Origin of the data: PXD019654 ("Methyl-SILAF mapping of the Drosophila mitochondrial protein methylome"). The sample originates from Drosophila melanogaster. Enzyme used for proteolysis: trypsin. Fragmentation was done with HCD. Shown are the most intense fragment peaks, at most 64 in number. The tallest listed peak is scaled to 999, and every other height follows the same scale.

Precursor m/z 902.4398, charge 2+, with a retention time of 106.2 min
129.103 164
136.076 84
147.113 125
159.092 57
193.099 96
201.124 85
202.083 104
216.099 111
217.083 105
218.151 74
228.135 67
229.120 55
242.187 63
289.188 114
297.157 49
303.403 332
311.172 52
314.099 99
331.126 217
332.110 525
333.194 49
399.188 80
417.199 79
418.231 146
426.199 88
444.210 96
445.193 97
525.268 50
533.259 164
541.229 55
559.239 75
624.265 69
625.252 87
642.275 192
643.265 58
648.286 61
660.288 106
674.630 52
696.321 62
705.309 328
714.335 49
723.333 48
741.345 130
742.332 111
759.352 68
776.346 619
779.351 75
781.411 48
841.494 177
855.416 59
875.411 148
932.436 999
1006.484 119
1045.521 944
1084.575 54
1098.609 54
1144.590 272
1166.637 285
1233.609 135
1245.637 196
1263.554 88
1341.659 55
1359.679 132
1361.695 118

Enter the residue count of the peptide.
The peptide has 18 residues.

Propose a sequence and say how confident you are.
TDDLNTVLGVAGDDEAAK
Reliability: near certain, 99%

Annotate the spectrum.
* 932.436 = y10
* 1045.521 = y11
* 776.346 = y8
* 332.110 = b3
* 705.309 = y7
* 1144.590 = y12
* 1245.637 = y13
* 642.275 = b6-H2O
* 129.103 = y1-H2O
* 533.259 = y5
* 875.411 = y9
* 418.231 = y4
* 1359.679 = y14
* 741.345 = b7-H2O
* 147.113 = y1
* 289.188 = y3
* 216.099 = internal NT
* 742.332 = b7-NH3
* 660.288 = b6
* 217.083 = b2
* 314.099 = b3-H2O
* 445.193 = b4
* 444.210 = internal DLNT
* 201.124 = y2-NH3
* 417.199 = a4
* 559.239 = b5
* 218.151 = y2
* 759.352 = b7
* 228.135 = internal LN
* 648.286 = y6
* 855.416 = b8-NH3
* 643.265 = b6-NH3
* 541.229 = b5-H2O
* 1341.659 = y14-H2O
* 229.120 = internal DL